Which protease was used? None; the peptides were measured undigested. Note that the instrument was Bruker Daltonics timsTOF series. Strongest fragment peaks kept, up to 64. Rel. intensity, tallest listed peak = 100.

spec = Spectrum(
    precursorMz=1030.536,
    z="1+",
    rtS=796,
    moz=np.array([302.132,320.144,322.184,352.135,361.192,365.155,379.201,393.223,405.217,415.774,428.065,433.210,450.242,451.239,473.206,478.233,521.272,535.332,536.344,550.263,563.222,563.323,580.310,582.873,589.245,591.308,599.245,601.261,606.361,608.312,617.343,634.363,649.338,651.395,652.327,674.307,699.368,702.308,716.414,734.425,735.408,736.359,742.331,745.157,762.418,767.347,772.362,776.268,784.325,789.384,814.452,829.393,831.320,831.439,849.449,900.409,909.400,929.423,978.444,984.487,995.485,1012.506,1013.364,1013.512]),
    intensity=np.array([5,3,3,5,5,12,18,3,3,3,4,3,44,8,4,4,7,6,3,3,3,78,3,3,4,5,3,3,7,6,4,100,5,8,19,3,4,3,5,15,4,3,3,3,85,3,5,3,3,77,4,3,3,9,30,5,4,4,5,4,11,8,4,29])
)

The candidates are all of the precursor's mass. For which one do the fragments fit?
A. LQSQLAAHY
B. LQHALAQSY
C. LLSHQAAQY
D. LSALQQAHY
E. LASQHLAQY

B
Matches (b and y ions) = 2 for A, 8 for B, 1 for C, 1 for D and 1 for E.

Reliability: 0.90
Explained peaks: 322.184 = int HAL, 379.201 = b3, 393.223 = int HALA, 433.210 = b4-17, 450.242 = b4, 451.239 = b4 isotope, 535.332 = a5, 536.344 = a5 isotope, 563.323 = b5, 606.361 = a6, 617.343 = b6-17, 634.363 = b6, 652.327 = y6, 734.425 = a7, 762.418 = b7, 772.362 = y7-17, 789.384 = y7, 831.439 = b8-18, 849.449 = b8, 900.409 = y8-17, 1012.506 = parent-18, 1013.512 = parent-17